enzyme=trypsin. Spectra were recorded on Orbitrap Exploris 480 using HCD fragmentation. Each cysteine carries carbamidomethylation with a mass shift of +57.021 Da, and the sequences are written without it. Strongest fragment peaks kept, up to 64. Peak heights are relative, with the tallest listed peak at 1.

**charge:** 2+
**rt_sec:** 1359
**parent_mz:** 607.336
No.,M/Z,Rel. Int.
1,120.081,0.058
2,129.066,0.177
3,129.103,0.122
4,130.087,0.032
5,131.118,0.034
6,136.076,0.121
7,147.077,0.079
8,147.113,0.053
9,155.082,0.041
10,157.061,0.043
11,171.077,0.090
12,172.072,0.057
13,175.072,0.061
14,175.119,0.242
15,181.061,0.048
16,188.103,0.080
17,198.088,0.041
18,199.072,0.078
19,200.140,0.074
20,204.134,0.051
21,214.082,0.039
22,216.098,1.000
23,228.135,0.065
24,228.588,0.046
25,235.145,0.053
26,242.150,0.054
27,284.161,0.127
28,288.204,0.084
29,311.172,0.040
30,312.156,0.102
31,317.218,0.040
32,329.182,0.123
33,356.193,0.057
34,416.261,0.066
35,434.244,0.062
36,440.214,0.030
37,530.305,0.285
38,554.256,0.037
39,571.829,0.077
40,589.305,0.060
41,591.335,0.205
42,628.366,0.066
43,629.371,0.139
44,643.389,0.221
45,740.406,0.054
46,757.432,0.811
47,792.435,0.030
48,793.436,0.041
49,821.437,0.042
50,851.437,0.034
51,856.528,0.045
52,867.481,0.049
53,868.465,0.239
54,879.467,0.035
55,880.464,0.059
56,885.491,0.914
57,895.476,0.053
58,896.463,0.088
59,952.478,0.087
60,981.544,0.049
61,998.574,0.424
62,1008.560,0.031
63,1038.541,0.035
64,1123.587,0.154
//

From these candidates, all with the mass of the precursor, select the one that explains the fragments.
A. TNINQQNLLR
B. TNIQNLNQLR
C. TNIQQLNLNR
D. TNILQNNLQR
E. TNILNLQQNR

B
Matching b and y ions: 7 for A, 10 for B, 7 for C, 7 for D and 5 for E.

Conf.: firm, 99%
Peak annotations: 175.12 -> y1+ | 188.10 -> a2+ | 198.09 -> b2-H2O+ | 199.07 -> b2-NH3+ | 200.14 -> int. NI-CO | 216.10 -> b2+ | 228.14 -> int. NI | 242.15 -> int. IQ | 288.20 -> y2+ | 311.17 -> b3-H2O+ | 312.16 -> b3-NH3+ | 329.18 -> b3+ | 356.19 -> int. NIQ | 416.26 -> y3+ | 440.21 -> b4-NH3+ | 530.31 -> y4+ | 554.26 -> b5-NH3+ | 643.39 -> y5+ | 740.41 -> y6-NH3+ | 757.43 -> y6+ | 868.47 -> y7-NH3+ | 885.49 -> y7+ | 981.54 -> y8-NH3+ | 998.57 -> y8+